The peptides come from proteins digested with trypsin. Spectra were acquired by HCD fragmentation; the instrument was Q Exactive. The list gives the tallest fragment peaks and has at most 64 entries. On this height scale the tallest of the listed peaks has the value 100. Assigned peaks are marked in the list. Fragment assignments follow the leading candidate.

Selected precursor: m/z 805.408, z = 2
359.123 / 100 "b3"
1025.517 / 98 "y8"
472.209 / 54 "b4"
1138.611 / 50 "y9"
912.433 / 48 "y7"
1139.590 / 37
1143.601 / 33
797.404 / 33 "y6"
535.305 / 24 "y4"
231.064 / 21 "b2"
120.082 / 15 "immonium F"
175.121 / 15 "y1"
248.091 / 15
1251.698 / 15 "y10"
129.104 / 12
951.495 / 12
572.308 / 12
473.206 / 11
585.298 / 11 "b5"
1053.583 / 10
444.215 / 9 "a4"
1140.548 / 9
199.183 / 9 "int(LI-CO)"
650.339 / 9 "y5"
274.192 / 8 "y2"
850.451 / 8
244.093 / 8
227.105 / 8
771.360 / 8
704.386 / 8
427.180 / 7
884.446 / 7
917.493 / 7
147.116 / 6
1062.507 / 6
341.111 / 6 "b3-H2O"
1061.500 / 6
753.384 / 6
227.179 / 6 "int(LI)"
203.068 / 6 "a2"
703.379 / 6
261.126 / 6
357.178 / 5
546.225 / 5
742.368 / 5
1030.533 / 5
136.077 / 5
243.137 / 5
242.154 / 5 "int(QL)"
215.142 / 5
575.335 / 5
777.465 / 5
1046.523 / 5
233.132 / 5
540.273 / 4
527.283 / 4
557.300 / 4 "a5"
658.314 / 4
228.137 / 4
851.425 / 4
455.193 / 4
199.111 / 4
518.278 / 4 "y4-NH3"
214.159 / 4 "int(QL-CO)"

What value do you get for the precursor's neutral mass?
The neutral mass is 1608.801 Da, from (m/z − 1.00728) × 2.

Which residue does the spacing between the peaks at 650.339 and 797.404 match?
A difference of 147.065 is observed; it matches phenylalanine (F), residue mass 147.068.

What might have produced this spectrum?
DDQLIIDFDNFVR
P(correct): 0.99

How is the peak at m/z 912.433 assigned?
Peak m/z 912.433 -> y7: the last 7 residues (DFDNFVR), charge 1+.

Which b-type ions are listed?
b2, b3, b4 and b5.